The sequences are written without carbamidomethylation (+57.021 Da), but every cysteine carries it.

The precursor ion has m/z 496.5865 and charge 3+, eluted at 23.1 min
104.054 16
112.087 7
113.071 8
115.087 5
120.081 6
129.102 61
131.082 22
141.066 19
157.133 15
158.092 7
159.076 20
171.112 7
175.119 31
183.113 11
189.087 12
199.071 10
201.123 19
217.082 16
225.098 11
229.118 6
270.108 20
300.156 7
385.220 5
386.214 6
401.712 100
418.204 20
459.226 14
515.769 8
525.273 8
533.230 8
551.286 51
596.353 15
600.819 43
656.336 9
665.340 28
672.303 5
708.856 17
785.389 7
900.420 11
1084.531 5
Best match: ASEVAIDIRDNER
P(correct): 99%
Intensity explained: 77% | Bonds covered: 10 of 12 | Protein match: Gelsolin (LOC106584171, A0A1S3PAL0) | Organism: Salmo salar | Precursor neutral mass: 1486.738 Da
Peak annotations: immonium R-NH3 (112.087), a2 (131.082), b2-H2O (141.066), y1-NH3 (158.092), b2 (159.076), int VA (171.112), y1 (175.119), int SE-CO (189.087), int SE-H2O (199.071), int EV-CO (201.123), int SE (217.082), int EV (229.118), b3-H2O (270.108), int EVA (300.156), int DIR (385.220), y6 2+ (401.712), y3 (418.204), y7 2+ (459.226), y8 2+ (515.769), y4 (533.230), y9 2+ (551.286), y10 2+ (600.819), y11-H2O 2+ (656.336), y11 2+ (665.340), y5-NH3 (672.303), y12 2+ (708.856), y6-NH3 (785.389), y7-NH3 (900.420), y9-NH3 (1084.531)

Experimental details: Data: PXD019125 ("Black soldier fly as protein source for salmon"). Sample from Salmo salar. Experimental condition: material: skin mucus; time: 7 weeks of feeding. Protein digestion was performed with trypsin. Mass spectrometer Q Exactive, fragmentation HCD.